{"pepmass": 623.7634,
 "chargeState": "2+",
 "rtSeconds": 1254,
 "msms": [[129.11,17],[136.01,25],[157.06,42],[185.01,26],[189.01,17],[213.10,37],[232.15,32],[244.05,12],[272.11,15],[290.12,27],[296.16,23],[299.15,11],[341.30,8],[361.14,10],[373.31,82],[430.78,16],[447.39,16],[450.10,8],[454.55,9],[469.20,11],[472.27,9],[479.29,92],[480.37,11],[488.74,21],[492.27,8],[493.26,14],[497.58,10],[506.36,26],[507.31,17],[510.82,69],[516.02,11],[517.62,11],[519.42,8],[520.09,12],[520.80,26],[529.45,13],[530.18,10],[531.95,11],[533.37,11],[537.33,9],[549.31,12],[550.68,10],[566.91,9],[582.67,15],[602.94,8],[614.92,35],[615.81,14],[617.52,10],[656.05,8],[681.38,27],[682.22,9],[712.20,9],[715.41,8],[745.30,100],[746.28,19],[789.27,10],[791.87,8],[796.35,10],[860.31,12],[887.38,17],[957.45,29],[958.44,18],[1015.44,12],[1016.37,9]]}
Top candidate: MGTPDPDM[+15.9949]NPR
Conf.: 99%
Mods: oxidation on M8 | Formula: C49H79N15O19S2 | Theoretical neutral mass: 1245.5118 Da | Precursor mass error: +0.4 ppm | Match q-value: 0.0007 | Neutral mass: 1245.512 Da | Residues whose order the peaks leave open: M1-G2, P6-D7, M8-R11
Peak annotations:
m/z 157.06: y1-H2O
m/z 189.01: b2
m/z 272.11: y2 or b3-H2O
m/z 290.12: b3
m/z 373.31: y6²⁺
m/z 430.78: y7²⁺
m/z 479.29: y8²⁺
m/z 533.37: y4
m/z 614.92: parent-H2O²⁺
m/z 745.30: y6
m/z 746.28: y6 13C
m/z 860.31: y7
m/z 957.45: y8
m/z 958.44: y8 13C

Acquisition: The study covers Rhizobium sp. Leaf68 and Sphingomonas sp. Leaf257. Digest: trypsin. Data were collected with HCD fragmentation on Orbitrap Fusion. Low-resolution MS/MS; allow 0.5 m/z on fragment masses.